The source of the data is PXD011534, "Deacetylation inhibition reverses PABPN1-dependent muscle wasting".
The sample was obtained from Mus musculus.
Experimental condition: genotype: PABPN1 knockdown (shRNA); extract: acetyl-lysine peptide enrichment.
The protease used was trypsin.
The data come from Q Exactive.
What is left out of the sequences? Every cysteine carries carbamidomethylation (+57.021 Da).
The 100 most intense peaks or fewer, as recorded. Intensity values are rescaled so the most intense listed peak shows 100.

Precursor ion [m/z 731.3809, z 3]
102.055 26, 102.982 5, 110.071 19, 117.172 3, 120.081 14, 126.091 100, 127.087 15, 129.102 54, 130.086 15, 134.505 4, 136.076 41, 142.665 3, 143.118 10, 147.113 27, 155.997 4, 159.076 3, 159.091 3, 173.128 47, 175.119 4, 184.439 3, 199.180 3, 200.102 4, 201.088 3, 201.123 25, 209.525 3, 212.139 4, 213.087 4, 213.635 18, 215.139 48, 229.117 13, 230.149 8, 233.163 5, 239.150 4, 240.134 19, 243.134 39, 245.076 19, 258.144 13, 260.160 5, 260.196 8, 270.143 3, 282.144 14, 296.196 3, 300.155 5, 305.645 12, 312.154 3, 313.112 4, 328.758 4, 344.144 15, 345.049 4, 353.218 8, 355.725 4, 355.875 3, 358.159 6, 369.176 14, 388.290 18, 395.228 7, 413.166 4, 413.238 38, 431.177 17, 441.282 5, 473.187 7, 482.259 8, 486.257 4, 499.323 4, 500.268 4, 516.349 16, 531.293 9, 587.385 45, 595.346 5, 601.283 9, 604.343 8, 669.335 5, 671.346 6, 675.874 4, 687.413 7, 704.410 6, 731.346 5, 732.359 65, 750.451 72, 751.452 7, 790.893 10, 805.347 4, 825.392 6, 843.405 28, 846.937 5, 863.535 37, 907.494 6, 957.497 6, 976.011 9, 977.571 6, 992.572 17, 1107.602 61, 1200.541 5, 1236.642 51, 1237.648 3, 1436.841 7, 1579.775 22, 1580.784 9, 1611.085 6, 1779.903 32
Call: LEK[Acetyl]SIDDLEDELYAQKLK
Probability: 99%
Mass error: -2.3 ppm; Species: Mus musculus; Observed mass: 2191.121 Da; Order not fixed by the main ion series: L1-E2
Peak annotations: 102.055 = immonium E, 126.091 = immonium K(ac)-NH3, 129.102 = y1-H2O, 130.086 = y1-NH3, 136.076 = immonium Y, 143.118 = immonium K(ac), 147.113 = y1, 173.128 = int. SI-CO, 200.102 = int. AQ, 201.123 = int. SI, 215.139 = a2, 229.117 = int. ID, 230.149 = int. K[Acetyl]S-CO, 240.134 = int. K[Acetyl]S-H2O, 243.134 = b2, 245.076 = int. ED, 258.144 = int. K[Acetyl]S, 260.196 = y2, 282.144 = int. EK[Acetyl]-H2O, 300.155 = int. EK[Acetyl], 344.144 = int. IDD, 358.159 = int. DLE, 388.290 = y3, 395.228 = b3-H2O, 413.238 = b3, 431.177 = int. SIDD, 441.282 = int. AQKL, 473.187 = int. DDLE, 482.259 = b4-H2O, 486.257 = int. K[Acetyl]SID, 499.323 = y4-NH3, 500.268 = b4, 516.349 = y4, 587.385 = y5, 595.346 = b5-H2O, 750.451 = y6, 751.452 = y6 iso1, 825.392 = b7-H2O, 843.405 = b7, 846.937 = y14++, 863.535 = y7, 992.572 = y8, 1107.602 = y9, 1236.642 = y10, 1237.648 = y10 iso1, 1579.775 = y13, 1580.784 = y13 iso1, 1779.903 = y15